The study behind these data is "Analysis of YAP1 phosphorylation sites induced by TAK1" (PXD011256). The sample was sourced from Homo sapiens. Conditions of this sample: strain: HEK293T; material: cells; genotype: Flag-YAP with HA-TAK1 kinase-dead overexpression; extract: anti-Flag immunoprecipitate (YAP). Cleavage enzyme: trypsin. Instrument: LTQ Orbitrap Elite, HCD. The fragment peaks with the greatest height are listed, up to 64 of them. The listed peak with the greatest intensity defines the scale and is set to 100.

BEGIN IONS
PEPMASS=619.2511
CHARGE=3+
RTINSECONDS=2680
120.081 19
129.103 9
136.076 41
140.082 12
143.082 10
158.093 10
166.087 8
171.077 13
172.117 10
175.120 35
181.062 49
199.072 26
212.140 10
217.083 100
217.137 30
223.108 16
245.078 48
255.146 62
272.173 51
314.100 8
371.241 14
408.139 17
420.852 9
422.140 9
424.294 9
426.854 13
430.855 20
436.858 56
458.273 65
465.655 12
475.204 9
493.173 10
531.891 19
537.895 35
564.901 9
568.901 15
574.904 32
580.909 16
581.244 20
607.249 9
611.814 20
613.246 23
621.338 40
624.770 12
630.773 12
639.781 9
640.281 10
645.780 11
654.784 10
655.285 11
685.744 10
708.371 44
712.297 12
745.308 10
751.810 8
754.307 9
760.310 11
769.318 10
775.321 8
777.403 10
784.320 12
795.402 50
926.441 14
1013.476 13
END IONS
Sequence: DESTDSGLSMSSYSVPR, carrying a calcium ion in place of two protons (+37.947 Da) at an undetermined site, high
Protein's organism: Homo sapiens
Peaks accounted for:
136.08: Imm-Y
158.09: y1-NH3
175.12: y1
217.08: a2
245.08: b2
255.15: y2-NH3
272.17: y2
314.10: b3-H2O
371.24: y3
458.27: y4
537.90: y15^3
580.91: y16^3
581.24: y16^3 13C
613.25: precursor-H2O^3
621.34: y5
708.37: y6
712.30: y13^2
754.31: y14-NH3^2
795.40: y7
926.44: y8
1013.48: y9